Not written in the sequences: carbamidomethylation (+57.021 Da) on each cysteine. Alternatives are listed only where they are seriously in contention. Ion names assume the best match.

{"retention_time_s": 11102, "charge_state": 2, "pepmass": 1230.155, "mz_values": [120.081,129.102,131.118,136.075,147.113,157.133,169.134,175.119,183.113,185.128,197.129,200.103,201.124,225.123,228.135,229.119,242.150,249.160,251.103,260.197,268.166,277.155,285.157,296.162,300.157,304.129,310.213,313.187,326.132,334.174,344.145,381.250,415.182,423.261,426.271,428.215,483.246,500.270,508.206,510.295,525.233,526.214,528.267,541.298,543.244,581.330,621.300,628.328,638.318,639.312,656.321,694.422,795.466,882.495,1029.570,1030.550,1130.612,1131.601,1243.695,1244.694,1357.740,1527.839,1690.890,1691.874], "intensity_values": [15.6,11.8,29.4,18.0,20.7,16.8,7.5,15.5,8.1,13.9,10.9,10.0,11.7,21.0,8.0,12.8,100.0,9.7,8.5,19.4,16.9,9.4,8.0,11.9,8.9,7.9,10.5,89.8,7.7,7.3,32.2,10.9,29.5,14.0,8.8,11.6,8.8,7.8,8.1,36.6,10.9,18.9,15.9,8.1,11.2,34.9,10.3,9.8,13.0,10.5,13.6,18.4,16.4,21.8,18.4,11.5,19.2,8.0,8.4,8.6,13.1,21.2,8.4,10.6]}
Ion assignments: 147.11 [y1 +K], 260.20 [y2 +L], 423.26 [y3 +Y], 510.30 [y4 +S], 581.33 [y5 +A], 694.42 [y6 +L], 795.47 [y7 +T], 882.50 [y8 +S], 1029.57 [y9 +F], 1130.61 [y10 +T], 1243.70 [y11 +L], 1357.74 [y12 +N], 1527.84 [y14 +GL], 1690.89 [y15 +Y], 242.15 [b2 +LQ], 313.19 [b3 +A], 426.27 [b4 +L], 541.30 [b5 +D], 656.32 [b6 +D], 129.10 [y1-H2O], 225.12 [b2-NH3], 296.16 [b3-NH3], 638.32 [b6-H2O], 628.33 [a6], 157.13 [internal AL-CO], 185.13 [internal AL], 200.10 [internal QA], 201.12 [internal LD-CO], 228.14 [internal LN], 229.12 [internal LD], 249.16 [internal LY-CO], 251.10 [internal SY], 277.16 [internal LY], 285.16 [internal GLN], 300.16 [internal ALD], 334.17 [internal LYG], 344.15 [internal LDD], 415.18 [internal ALDD], 428.22 [internal QALD], 120.08 [Imm-F], 136.08 [Imm-Y], 1244.69 [y11 isotope]
First choice: LQALDDLYGLNLTFSTLASYLK
Conf.: 99%
Modified residues: none | Theoretical neutral mass: 2458.2995 Da | Bond coverage: 19 of 21 | Species: Proteus mirabilis | Order not fixed by the main ion series: L1-Q2, G9-L10

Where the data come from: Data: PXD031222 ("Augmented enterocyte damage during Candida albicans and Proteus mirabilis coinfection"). Species in the dataset: Candida albicans and Proteus mirabilis HI4320. Conditions of this sample: strain: HI4320; medium: KBM cell culture medium; treatment: none (unconditioned medium); time: 5 h. Protease used: trypsin. Spectra were acquired on Q Exactive HF.